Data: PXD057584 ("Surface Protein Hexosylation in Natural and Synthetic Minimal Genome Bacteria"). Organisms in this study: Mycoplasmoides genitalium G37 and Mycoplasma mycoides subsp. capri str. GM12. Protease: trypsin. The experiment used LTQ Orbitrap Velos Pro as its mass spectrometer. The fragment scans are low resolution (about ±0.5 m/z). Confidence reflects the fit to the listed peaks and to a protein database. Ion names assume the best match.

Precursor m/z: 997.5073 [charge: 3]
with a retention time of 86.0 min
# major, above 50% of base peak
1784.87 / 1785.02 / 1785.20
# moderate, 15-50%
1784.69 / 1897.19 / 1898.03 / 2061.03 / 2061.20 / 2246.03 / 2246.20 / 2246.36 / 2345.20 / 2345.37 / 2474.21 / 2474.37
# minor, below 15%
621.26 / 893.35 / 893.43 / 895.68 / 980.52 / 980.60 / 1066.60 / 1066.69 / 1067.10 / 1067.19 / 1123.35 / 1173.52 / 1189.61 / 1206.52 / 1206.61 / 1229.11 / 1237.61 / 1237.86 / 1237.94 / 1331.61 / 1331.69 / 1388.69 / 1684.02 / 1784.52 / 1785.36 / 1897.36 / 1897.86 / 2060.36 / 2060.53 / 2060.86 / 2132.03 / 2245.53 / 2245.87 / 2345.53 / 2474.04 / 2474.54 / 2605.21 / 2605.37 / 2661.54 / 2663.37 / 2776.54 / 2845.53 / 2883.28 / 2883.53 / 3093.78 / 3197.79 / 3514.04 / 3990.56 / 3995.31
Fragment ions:
1785.02	y16
893.43	y16 2+
1897.86	y17
2061.03	y18
2132.03	y19
1066.60	y19 2+
2246.20	y20
2345.37	y21
1173.52	y21 2+
2474.37	y22
1237.94	y22 2+
2605.21	y23
1331.61	y24 2+
2776.54	y25
1388.69	y25 2+
1206.52	b11
1684.02	b16
1189.61	b11-NH3
Possible peptides:
* LTNGMEVNAYIPGEGHNLQEHSVVLIR 0.90
PTMs: none
Molecular formula: C130H208N38O41S
Calculated mass: 2989.5080 Da
Mass error: -2.6 ppm
Explained intensity: 33%
Backbone bonds with an ion: 11 of 26
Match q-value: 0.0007
Protein: Small ribosomal subunit protein uS12 (rpsL, Q8VMU2)
Residues: 70-96
Observed mass: 2989.500 Da
Order taken from the database: L1-T2, P12-H16, N17-R27